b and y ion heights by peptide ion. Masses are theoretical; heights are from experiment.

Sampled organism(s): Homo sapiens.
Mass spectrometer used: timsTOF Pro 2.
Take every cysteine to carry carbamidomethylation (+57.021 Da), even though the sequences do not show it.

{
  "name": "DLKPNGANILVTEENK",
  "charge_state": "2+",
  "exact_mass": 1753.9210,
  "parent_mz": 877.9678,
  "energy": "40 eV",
  "peaks": [[357.213, 87, "b3"], [620.289, 100, "y5"], [719.357, 62, "y6"], [832.441, 85, "y7"], [1135.647, 82, "b11"], [1398.722, 88, "y13"]]
}

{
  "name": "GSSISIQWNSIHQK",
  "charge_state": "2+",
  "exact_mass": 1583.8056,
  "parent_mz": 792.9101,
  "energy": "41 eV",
  "peaks": [[432.209, 69, "b5"], [612.346, 100, "y5"], [726.389, 76, "y6"], [912.469, 79, "y7"], [1040.527, 84, "y8"], [1153.611, 84, "y9"], [1240.643, 66, "y10"], [1353.727, 18, "y11"]]
}

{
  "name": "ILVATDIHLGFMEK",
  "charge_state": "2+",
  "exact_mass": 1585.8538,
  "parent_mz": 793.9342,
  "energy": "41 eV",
  "peaks": [[326.244, 47, "b3"], [397.281, 100, "b4"], [724.370, 73, "y6"], [861.429, 28, "y7"], [974.513, 52, "y8"], [976.583, 52, "b9"], [1089.540, 66, "y9"], [1180.672, 80, "b11"], [1190.587, 16, "y10"], [1261.625, 67, "y11"], [1311.713, 62, "b12"], [1360.693, 53, "y12"]]
}

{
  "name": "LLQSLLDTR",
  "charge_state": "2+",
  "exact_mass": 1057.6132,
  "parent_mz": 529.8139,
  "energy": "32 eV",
  "peaks": [[227.175, 52, "b2"], [276.167, 81, "y2"], [355.234, 41, "b3"], [391.194, 95, "y3"], [504.278, 88, "y4"], [617.362, 86, "y5"], [704.394, 100, "y6"], [832.452, 75, "y7"], [945.536, 70, "y8"]]
}

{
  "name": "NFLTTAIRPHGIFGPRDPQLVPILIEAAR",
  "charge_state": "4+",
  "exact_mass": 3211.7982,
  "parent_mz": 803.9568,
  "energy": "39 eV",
  "peaks": [[262.119, 16, "b2"], [559.320, 54, "y5"], [672.404, 100, "y6"], [873.007, 86, "y16(2+)"], [882.541, 6, "y8"], [917.520, 6, "b8"], [981.609, 38, "y9"], [1060.063, 59, "b19(2+)"]]
}

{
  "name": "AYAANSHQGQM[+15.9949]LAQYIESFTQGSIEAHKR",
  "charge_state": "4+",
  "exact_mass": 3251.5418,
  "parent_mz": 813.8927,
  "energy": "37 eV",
  "peaks": [[303.214, 49, "y2"], [306.145, 44, "b3"], [440.273, 22, "y3"], [511.310, 8, "y4"], [514.731, 100, "b10(2+)"], [563.802, 54, "y10(2+)"], [588.249, 53, "b11(2+)"], [637.336, 39, "y11(2+)"], [640.353, 15, "y5"], [644.791, 64, "b12(2+)"], [680.309, 59, "b13(2+)"], [680.852, 94, "y12(2+)"], [715.316, 35, "b7"], [744.338, 51, "b14(2+)"], [745.373, 65, "y13(2+)"], [753.437, 66, "y6"], [801.915, 38, "y14(2+)"], [825.870, 50, "b15(2+)"], [840.469, 48, "y7"], [843.374, 34, "b8"], [883.447, 42, "y15(2+)"], [897.490, 19, "y8"], [900.396, 38, "b9"], [947.476, 42, "y16(2+)"], [982.995, 26, "y17(2+)"], [1025.549, 44, "y9"], [1028.454, 30, "b10"], [1039.537, 57, "y18(2+)"], [1113.055, 42, "y19(2+)"], [1126.596, 11, "y10"], [1175.490, 34, "b11"], [1177.084, 61, "y20(2+)"], [1205.595, 46, "y21(2+)"], [1288.574, 30, "b12"], [1359.611, 47, "b13"], [1360.697, 25, "y12"], [1602.823, 36, "y14"]]
}

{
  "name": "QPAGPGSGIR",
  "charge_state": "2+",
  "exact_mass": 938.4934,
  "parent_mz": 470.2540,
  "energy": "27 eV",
  "peaks": [[297.156, 74, "b3"], [432.257, 72, "y4"], [489.278, 85, "y5"], [586.331, 69, "y6"], [643.352, 100, "y7"], [714.389, 50, "y8"], [811.442, 73, "y9"]]
}

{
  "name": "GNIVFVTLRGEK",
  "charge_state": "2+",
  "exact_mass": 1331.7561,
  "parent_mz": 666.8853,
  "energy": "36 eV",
  "peaks": [[285.156, 37, "b3"], [384.224, 73, "b4"], [602.362, 100, "y5"], [703.410, 50, "y6"], [731.409, 46, "b7"], [802.478, 58, "y7"], [949.547, 76, "y8"], [1048.615, 53, "y9"], [1057.615, 88, "b10"], [1161.699, 73, "y10"]]
}

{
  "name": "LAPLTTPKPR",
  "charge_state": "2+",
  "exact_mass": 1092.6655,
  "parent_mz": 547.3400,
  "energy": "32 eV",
  "peaks": [[395.265, 45, "b4"], [497.319, 100, "y4"], [598.367, 61, "y5"], [699.415, 42, "y6"], [812.499, 14, "y7"], [909.552, 60, "y8"], [980.589, 69, "y9"]]
}

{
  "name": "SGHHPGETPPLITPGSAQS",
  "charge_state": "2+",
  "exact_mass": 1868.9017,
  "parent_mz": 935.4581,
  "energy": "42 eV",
  "peaks": [[546.252, 100, "y6"], [647.299, 78, "y7"], [702.295, 63, "b7"], [760.384, 37, "y8"], [803.343, 27, "b8"], [1223.617, 46, "b12"], [1324.664, 27, "b13"]]
}

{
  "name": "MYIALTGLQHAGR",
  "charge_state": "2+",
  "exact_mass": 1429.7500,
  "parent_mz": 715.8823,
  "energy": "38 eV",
  "peaks": [[295.111, 41, "b2"], [303.178, 69, "y3"], [408.195, 46, "b3"], [479.232, 50, "b4"], [568.295, 29, "y5"], [681.379, 37, "y6"], [738.401, 8, "y7"], [750.385, 25, "b7"], [839.448, 100, "y8"], [952.532, 71, "y9"], [1023.569, 30, "y10"], [1128.587, 68, "b10"], [1136.653, 59, "y11"], [1299.717, 25, "y12"]]
}